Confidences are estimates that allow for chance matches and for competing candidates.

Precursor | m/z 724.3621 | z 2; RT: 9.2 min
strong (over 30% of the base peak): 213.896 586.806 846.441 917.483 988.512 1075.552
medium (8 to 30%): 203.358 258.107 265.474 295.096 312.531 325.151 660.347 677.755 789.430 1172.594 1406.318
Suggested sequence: STSPSAAGGQQK[+72.0211]TR
Certainty: 35%
Alternative assignments: none close
Precursor neutral mass: 1446.710 Da
Fragment ions:
y6: 789.430
y7: 846.441
y8: 917.483
y9: 988.512
y10: 1075.552
y11: 1172.594
y11++: 586.806
b3-H2O: 258.107

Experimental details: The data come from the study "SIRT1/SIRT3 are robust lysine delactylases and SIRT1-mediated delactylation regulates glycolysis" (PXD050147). Sample species: Homo sapiens. The sample: strain: HepG2; material: cells; health: hepatoblastoma; genotype: wild type; extract: lysine lactylation peptide enrichment (pan anti-Kla). Protein cleavage by trypsin. The mass spectrometer used was Q Exactive HF, with HCD as the fragmentation method.